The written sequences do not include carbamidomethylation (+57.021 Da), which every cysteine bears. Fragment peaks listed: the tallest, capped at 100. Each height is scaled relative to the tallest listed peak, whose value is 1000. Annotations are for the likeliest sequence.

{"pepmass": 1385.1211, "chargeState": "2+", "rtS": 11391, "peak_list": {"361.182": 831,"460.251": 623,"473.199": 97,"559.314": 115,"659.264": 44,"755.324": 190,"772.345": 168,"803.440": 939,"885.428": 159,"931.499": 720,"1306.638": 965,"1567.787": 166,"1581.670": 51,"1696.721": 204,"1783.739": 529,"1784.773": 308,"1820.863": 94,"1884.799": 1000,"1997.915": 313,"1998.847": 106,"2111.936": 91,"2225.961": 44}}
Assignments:
y3: 361.182
y4: 460.251
y5: 559.314
y7: 803.440
y8: 931.499
y11: 1306.638
y14: 1696.721
y15: 1783.739
y16: 1884.799
b5: 473.199
b7: 659.264
b8: 772.345
b9: 885.428
b8-NH3: 755.324
Candidates, best first:
* TDANAADLLTSDCDPYDQPFVVGER, very high, 99%
Elemental formula: C117H177N31O45S
Precursor error: +1.5 ppm
Intensity explained: 85%
Cleavages seen: 12 of 24
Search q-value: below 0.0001
Source protein: Isocitrate lyase (aceA, Q88FI0)
Protein positions: 241-265
Protein's organism: Pseudomonas putida
Observed mass: 2768.228 Da
Stretches of unproven order: T1-A5, A6-D7, D12-D14, P15-D17, P19-F20, G23-R25

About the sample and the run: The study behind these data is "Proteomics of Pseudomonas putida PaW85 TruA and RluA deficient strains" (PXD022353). organism=Pseudomonas putida KT2440. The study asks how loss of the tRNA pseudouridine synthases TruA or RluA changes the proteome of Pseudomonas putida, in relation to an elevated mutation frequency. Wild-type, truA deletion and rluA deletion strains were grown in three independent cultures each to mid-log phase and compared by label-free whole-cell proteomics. Recorded for this sample: strain: PaW85 (KT2440 isogenic); material: whole cells; genotype: truA deletion; medium: M9 glucose + casamino acids; time: mid-log phase. The protease here was trypsin. Instrument | LTQ Orbitrap XL.